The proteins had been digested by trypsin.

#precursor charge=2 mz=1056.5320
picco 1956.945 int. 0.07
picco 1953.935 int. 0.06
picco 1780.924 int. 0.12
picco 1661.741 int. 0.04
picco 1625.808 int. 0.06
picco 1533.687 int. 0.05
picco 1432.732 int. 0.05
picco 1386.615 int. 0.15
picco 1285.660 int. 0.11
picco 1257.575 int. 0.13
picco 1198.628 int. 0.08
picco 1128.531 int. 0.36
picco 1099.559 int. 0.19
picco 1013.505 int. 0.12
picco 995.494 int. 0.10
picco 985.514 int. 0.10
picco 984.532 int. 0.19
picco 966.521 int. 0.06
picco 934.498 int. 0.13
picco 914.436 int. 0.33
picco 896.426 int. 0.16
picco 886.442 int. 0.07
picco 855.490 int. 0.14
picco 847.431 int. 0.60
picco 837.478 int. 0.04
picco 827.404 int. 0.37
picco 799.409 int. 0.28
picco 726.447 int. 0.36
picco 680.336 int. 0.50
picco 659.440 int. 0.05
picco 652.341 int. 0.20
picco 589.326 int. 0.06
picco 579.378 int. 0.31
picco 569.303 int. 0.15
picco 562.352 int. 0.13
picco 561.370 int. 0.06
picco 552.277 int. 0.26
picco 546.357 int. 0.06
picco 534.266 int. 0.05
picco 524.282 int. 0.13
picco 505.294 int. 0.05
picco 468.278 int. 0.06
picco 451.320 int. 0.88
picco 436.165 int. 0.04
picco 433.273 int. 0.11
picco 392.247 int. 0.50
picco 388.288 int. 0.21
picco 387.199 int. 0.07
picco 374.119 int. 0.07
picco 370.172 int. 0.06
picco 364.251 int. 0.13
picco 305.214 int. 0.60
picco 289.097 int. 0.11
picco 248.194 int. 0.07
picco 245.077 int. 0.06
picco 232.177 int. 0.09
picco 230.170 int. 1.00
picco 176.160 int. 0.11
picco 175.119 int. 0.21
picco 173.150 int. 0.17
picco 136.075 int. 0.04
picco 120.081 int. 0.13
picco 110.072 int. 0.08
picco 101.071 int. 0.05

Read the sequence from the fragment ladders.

The precursor, m/z 1056.5320 with charge state 2+, has neutral mass 2111.049 Da.

y ions: C-terminus first, starting mass water plus a proton (19.018):
y1 451.320: +432.302 = K(+304.21)
y2 579.378: +128.058 = Q
y3 726.447: +147.069 = F
y4 855.490: +129.043 = E
y5 984.532: +129.042 = E
y6 1099.559: +115.027 = D
y7 1198.628: +99.069 = V
y8 1285.660: +87.032 = S
y9 1432.732: +147.072 = F
The last y ion falls 679.32 short of MH+, which corresponds to residues not identified by this step

b fragments, read from the N-terminus, starting with one proton (1.007):
b1 392.247: +391.240 = S with the terminal +304.21
b2 552.277: +160.030 = C(+57.02)
b3 680.336: +128.059 = Q
b4 827.404: +147.068 = F
b5 914.436: +87.032 = S
b6 1013.505: +99.069 = V
b7 1128.531: +115.026 = D
b8 1257.575: +129.044 = E
b9 1386.615: +129.040 = E
b10 1533.687: +147.072 = F
b11 1661.741: +128.054 = Q
MH+ less water exceeds the last b ion by 432.31, corresponding to K(+304.21)

[TMTpro]-SC[Carbamidomethyl]QFSVDEEFQK[TMTpro], calculated mass 2111.049 Da, is the peptide that was matched.

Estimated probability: 0.99
Assignments:
imm(Q): 101.071
imm(F): 120.081
internal-DE: 245.077
internal-C[Carbamidomethyl]Q: 289.097
intact tag: 305.214
a1: 364.251
internal-DEE: 374.119
b1: 392.247
internal-C[Carbamidomethyl]QF: 436.165
y1: 451.320
a2: 524.282
b2-H2O: 534.266
b2: 552.277
y2-H2O: 561.370
y2-NH3: 562.352
y2: 579.378
a3: 652.341
b3: 680.336
y3: 726.447
a4: 799.409
b4: 827.404
y4-H2O: 837.478
y4: 855.490
a5: 886.442
b5-H2O: 896.426
b5: 914.436
y5-H2O: 966.521
y5: 984.532
a6: 985.514
b6-H2O: 995.494
b6: 1013.505
y6: 1099.559
b7: 1128.531
y7: 1198.628
b8: 1257.575
y8: 1285.660
b9: 1386.615
y9: 1432.732
b10: 1533.687
b11: 1661.741